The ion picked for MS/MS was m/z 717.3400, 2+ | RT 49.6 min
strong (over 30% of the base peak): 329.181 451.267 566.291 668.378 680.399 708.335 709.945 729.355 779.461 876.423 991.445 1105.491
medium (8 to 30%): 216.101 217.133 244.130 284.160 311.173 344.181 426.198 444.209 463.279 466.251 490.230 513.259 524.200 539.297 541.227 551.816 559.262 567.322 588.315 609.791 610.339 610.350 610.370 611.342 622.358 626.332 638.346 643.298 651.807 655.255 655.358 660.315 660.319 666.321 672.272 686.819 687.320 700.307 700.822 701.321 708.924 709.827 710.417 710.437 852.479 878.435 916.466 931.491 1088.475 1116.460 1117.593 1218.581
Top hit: NTLNDFYDYLR
Conf.: almost certain
Competing matches: none
PTMs: none
Molecular formula: C65H92N16O21
Calculated mass: 1432.6623 Da
Precursor error: +2.2 ppm
Explained intensity: 47%
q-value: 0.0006
Precursor neutral mass: 1432.665 Da
Order taken from the database: Y9-R11
Ions assigned: y3 at 451.267; y4 at 566.291; y5 at 729.355; y6 at 876.423; y7 at 991.445; y8 at 1105.491; y9 at 1218.581; y9(2+) at 609.791; y10(2+) at 660.319; b2 at 216.101; b3 at 329.181; y8-NH3 at 1088.475; y10-NH3(2+) at 651.807; b3-H2O at 311.173; b4-NH3 at 426.198; b5-NH3 at 541.227; parent-H2O(2+) at 708.335; TLND internal at 444.209; LNDF internal at 490.230

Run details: The sample derives from Phocaeicola dorei CL02T00C15. Biofilms in SAB+ medium under anaerobic conditions; tryptic digestion; label-free nanoLC (C18 PepSep) coupled to timsTOF Pro in DDA-PASEF mode. Conditions of this sample: strain: CL02T00C15; medium: SAB+ broth. The digestion used trypsin. These spectra were measured on timsTOF Pro.